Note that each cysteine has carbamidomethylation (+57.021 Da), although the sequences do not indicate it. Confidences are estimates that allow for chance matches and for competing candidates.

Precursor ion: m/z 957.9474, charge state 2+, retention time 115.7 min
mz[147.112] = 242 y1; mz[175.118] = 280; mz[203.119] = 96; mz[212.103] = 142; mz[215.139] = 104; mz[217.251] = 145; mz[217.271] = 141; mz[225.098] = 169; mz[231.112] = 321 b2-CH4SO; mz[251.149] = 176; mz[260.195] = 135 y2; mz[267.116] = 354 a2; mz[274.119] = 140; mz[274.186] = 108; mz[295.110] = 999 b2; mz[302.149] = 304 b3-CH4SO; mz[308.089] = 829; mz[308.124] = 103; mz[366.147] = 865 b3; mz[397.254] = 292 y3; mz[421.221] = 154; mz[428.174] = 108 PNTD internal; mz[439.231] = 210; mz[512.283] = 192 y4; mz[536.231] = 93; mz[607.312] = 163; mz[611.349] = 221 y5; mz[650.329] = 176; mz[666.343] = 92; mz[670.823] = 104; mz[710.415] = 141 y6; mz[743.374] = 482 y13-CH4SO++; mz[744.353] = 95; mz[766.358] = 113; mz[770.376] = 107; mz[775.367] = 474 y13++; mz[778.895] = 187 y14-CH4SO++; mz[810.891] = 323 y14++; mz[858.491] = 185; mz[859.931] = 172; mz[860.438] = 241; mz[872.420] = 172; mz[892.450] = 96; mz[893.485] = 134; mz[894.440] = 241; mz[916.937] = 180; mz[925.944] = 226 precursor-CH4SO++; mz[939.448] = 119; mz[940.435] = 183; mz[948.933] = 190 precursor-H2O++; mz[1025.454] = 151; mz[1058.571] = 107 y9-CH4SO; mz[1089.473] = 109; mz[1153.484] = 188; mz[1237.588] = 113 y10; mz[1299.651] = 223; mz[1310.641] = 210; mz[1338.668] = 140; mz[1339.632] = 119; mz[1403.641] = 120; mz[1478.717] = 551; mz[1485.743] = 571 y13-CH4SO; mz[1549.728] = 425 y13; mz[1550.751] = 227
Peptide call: M[Oxidation]FAPNTDQM[Oxidation]HVVDHLK, 99%
PTMs: oxidation on M1 and oxidation on M9
Elemental formula: C82H127N23O26S2
Theoretical neutral mass: 1913.8764 Da
Precursor mass error: +2.0 ppm
Cleavages seen: 9 of 15
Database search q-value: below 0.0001
From protein: Uncharacterized protein LOC569993 (zgc:162944, B0UYN4)
Species: Danio rerio
Measured neutral mass: 1913.880 Da
Stretches of unproven order: M1-F2, P4-T6, D7-H10

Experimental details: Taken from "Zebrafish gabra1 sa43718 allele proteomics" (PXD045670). Material from Danio rerio was analysed. Conditions of this sample: material: whole brain homogenate. Digest: trypsin. For these measurements the instrument was Q Exactive.